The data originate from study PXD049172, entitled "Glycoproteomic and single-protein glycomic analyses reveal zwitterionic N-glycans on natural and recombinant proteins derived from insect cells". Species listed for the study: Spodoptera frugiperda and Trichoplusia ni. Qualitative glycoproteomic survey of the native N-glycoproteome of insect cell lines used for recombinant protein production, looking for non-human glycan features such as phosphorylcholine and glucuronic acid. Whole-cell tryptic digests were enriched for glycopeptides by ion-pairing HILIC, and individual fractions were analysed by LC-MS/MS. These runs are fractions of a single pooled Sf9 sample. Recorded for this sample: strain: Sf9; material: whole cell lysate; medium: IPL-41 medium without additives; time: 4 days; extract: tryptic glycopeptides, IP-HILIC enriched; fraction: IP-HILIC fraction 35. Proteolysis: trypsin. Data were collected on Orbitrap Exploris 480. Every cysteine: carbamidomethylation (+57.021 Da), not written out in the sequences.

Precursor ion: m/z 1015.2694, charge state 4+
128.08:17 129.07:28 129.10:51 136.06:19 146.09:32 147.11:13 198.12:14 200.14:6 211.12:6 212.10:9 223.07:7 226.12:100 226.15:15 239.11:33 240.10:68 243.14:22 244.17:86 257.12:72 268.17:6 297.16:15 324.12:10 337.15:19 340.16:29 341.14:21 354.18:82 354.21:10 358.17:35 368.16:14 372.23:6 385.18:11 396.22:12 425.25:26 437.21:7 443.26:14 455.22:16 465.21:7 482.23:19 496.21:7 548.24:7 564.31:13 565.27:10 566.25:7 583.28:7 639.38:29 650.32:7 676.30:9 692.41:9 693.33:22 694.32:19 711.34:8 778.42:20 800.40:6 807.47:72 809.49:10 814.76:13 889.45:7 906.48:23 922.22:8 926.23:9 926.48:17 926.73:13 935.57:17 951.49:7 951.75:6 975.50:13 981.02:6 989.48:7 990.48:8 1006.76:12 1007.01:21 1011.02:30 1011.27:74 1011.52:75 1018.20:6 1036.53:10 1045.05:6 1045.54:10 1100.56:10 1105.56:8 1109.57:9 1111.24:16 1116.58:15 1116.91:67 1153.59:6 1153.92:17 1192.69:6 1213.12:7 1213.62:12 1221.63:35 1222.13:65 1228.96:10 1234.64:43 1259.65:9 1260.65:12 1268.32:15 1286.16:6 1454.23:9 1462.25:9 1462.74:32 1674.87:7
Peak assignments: 244.17 [y2]; 354.18 [int(PQQ)]; 1011.52 [precursor-NH3(4+)+2i]; 1011.27 [precursor-NH3(4+)+i]; 257.12 [b2]; 807.47 [y8]; 240.10 [b2-NH3]; 1222.13 [y21(2+)+i]; 129.10 [y1-H2O]; 1221.63 [y21(2+)]; 358.17 [b3]; 239.11 [b2-H2O]; 1011.02 [precursor-NH3(4+)]; 340.16 [b3-H2O]; 639.38 [y6]; 425.25 [y4-H2O]; 693.33 [b6-H2O]; 341.14 [b3-NH3]; 482.23 [int(QQPQ)]; 935.57 [y9]; 455.22 [b4]; 226.15 [y2-H2O]; 297.16 [int(PQA)]; 1116.58 [y29(3+)]; 443.26 [y4]; 814.76 [y21(3+)]; 564.31 [int(PAPVAQ)]; 147.11 [y1]; 1213.62 [y21-NH3(2+)+i]; 396.22 [int(PVAQ)]; 385.18 [int(QQQ)]; 1045.54 [y18(2+)+i]; 354.21 [y3-H2O]; 1036.53 [y18-NH3(2+)]; 565.27 [b5-H2O]; 1100.56 [y19-NH3(2+)]; 1462.25 [y25(2+)]; 990.48 [b9-H2O+i]; 711.34 [b6]; 583.28 [b5]; 437.21 [b4-H2O]; 1213.12 [y21-NH3(2+)]; 566.25 [b5-NH3]; 989.48 [b9-H2O]; 981.02 [y17(2+)]; 800.40 [b14-NH3(2+)]; 1045.05 [y18(2+)]; 268.17 [int(APV)]; 372.23 [y3]
Possible sequences: {"QQTPQQPQAKPQQQPQQQQ[Deamidated]QQQQQQQKPAPVAQPK": "10%", "QQTPQQPQAKPQQQPQQQQQQQQQ[Deamidated]QQKPAPVAQPK": "10%", "QQTPQQPQAKPQQQPQQQQQQQQQQ[Deamidated]QKPAPVAQPK": "10%", "QQTPQQPQAKPQQQPQQQQQQ[Deamidated]QQQQQKPAPVAQPK": "10%"}
The peaks do not settle the modification site.